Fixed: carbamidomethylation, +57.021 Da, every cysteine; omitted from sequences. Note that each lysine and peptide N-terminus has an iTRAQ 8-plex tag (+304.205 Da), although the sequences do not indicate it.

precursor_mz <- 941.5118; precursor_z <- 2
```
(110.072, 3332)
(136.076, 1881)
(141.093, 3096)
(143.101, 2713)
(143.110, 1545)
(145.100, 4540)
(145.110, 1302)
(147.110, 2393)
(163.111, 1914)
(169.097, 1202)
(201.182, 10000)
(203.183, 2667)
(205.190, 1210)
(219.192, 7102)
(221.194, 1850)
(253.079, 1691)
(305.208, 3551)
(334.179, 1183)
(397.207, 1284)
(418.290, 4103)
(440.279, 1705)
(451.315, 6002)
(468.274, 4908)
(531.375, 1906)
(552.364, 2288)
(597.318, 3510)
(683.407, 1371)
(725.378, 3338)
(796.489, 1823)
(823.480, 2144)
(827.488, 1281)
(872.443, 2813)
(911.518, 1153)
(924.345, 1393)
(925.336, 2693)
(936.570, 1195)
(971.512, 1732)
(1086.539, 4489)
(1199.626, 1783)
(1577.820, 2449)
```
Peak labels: y(1) at 451.315, y(2) at 552.364, y(3) at 683.407, y(4) at 796.489, y(5) at 911.518, b(1) at 468.274, b(2) at 597.318, b(3) at 725.378, b(4) at 872.443, b(5) at 971.512, b(6) at 1086.539, b(7) at 1199.626, a(1) at 440.279, imm(Y) at 136.076
Candidate: YEQFVDLMTK, probability 99%
PTMs: only the fixed ones
Formula: C72[13C]14H136N18[15N]2O24S
Precursor error: -4.1 ppm
Intensity explained: 36%
Protein: Putative calmodulin-like (C7M84_000573, A0A3R7MMB8)
Protein positions: 477-486
Observed mass: 1881.009 Da

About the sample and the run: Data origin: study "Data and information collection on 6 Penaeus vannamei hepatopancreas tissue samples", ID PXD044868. Sample source (organism): Penaeus vannamei. The sample: material: hepatopancreas; treatment: white spot syndrome virus infection; time: 12 h post infection. Enzymatic digestion was performed using trypsin. Recorded on Q Exactive HF.